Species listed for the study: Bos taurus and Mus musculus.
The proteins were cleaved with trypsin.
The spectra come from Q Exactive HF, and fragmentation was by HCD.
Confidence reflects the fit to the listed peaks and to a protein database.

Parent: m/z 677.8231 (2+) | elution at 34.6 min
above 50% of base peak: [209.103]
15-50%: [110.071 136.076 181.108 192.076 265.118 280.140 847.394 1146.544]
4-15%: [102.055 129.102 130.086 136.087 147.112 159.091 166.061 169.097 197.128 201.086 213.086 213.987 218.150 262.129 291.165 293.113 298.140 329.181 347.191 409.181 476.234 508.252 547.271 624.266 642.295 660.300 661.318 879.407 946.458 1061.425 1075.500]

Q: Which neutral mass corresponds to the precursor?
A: A neutral mass of 1353.632 Da follows from (m/z − 1.00728) × 2.

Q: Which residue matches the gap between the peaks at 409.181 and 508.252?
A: A residue mass of 99.068, that of valine (V), matches the observed gap of 99.071.

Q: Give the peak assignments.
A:
147.112,y1 +K
218.150,y2 +A
347.191,y3 +E
476.234,y4 +E
547.271,y5 +A
661.318,y6 +N
847.394,y7 +W
946.458,y8 +V
1075.500,y9 +E
1146.544,y10 +A
642.295,y11++ +H
209.103,b2 +AH
280.140,b3 +A
409.181,b4 +E
508.252,b5 +V
879.407,b8 +WNA
129.102,y1-H2O
130.086,y1-NH3
329.181,y3-H2O
262.129,b3-H2O
181.108,a2
201.086,int(AE)
102.055,imm E
110.071,imm H
159.091,imm W

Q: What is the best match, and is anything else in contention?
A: AHAEVWNAEEAK
Reliability: 99%

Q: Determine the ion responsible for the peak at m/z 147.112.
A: The signal at m/z 147.112 is annotated y1: the last residue (K), charge 1+.

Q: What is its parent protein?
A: Aryl-hydrocarbon-interacting protein-like 1 (Aipl1, Q924K1, Mus musculus), residues 273 to 284.

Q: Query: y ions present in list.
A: y1, y2, y3, y4, y5, y6, y7, y8, y9, y10 and y11.